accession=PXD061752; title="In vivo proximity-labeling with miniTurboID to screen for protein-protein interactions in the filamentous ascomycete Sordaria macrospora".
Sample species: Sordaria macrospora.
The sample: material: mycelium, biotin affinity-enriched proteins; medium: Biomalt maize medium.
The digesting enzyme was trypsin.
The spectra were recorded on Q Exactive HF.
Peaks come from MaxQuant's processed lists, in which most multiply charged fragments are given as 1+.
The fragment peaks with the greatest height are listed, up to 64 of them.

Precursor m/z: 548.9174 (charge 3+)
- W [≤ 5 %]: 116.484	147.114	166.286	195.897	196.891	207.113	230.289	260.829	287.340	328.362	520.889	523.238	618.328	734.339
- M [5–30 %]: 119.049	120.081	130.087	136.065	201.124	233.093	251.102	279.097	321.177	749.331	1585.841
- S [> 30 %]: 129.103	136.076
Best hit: YDLDFKNPESDSSK (confidence 90%)
PTMs: none; Elemental formula: C71H105N17O28; Explained intensity: 76%; Bond coverage: 5 of 13; Neutral mass: 1643.730 Da; Order not fixed by the main ion series: Y1-D2, L3-N7, P8-E9, S10-D11
Peak annotations: imm. Y 136.076, y1-H2O 129.103, imm. F 120.081, a2 251.102, y7 749.331, b2 279.097, y1-NH3 130.087, y3 321.177, y1 147.114, y5 523.238